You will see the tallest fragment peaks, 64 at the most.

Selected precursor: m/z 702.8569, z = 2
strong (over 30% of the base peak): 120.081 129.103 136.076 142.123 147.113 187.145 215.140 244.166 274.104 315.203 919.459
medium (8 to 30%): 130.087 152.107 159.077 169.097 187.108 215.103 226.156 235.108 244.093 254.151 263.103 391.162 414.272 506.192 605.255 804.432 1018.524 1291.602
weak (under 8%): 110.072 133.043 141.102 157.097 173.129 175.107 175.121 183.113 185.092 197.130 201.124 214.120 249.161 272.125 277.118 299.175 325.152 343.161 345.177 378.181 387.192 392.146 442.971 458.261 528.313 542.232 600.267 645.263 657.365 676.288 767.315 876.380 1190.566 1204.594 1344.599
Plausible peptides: {"ITGDVDFENVAPK": "confident"}
PTMs: none | Calculated mass: 1403.6933 Da | Explained intensity: 77% | Source protein: Bifunctional protein FolD (folD, A0A0B7GUD2) | Residues the ladder does not order: G3-D4
Fragment matches:
- 120.081: F immonium
- 129.103: y1-H2O
- 130.087: y1-NH3
- 141.102: int(AP-CO)
- 147.113: y1
- 159.077: int(TG)
- 169.097: int(AP)
- 187.108: int(DV-CO)
- 187.145: a2
- 197.130: b2-H2O
- 214.120: int(NV)
- 215.103: int(DV)
- 215.140: b2
- 226.156: y2-H2O
- 235.108: int(DF-CO)
- 244.093: int(EN)
- 244.166: y2
- 254.151: b3-H2O
- 263.103: int(DF)
- 272.125: int(GDV)
- 274.104: int(TGD)
- 277.118: int(FE)
- 315.203: y3
- 325.152: int(ENV-H2O)
- 343.161: int(ENV)
- 387.192: b4
- 391.162: int(FEN)
- 392.146: int(DFE)
- 414.272: y4
- 506.192: int(DFEN)
- 528.313: y5
- 657.365: y6
- 804.432: y7
- 919.459: y8
- 1018.524: y9
- 1190.566: y11
- 1291.602: y12

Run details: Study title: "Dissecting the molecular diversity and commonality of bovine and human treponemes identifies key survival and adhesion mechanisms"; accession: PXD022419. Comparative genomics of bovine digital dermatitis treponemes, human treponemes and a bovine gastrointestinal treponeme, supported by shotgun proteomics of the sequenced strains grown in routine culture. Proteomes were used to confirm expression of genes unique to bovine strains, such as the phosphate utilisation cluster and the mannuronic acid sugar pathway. Conditions of this sample: material: cell pellet. The peptides result from digestion with trypsin. Recorded on Q Exactive.